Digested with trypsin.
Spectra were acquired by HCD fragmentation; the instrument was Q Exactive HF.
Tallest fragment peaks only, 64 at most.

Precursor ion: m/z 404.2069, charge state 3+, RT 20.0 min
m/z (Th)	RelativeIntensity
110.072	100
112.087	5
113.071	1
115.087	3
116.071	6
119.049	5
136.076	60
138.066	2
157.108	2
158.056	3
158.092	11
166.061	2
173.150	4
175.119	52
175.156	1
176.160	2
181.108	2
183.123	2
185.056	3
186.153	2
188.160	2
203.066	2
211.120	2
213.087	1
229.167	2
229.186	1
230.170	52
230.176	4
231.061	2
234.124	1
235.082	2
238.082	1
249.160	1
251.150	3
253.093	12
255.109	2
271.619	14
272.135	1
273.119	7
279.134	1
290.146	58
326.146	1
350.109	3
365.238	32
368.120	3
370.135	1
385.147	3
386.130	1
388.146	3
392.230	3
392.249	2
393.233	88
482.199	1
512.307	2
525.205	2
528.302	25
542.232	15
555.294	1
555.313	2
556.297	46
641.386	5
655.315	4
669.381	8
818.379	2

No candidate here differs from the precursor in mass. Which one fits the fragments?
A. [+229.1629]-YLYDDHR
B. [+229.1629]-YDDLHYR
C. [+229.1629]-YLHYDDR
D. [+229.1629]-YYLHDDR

Answer: D ([+229.1629]-YYLHDDR). The number of matched b and y ions is 6 for A, 3 for B, 4 for C and 9 for D.

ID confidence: 0.99
Marked peaks:
imm. H: 110.072
b1: 393.233
imm. Y: 136.076
y2: 290.146
y1: 175.119
intact tag: 230.170
b2: 556.297
a1: 365.238
a2: 528.302
y4: 542.232
y4^2+: 271.619
int HD: 253.093
y1-NH3: 158.092
b3: 669.381
y2-NH3: 273.119
a3: 641.386
imm. R-NH3: 112.087
y5: 655.315
y3-NH3: 388.146
int HDD: 368.120
int LH: 251.150
y6: 818.379
int DD: 231.061
y4-NH3: 525.205
int DD-CO: 203.066
y1-H2O: 157.108
y2-H2O: 272.135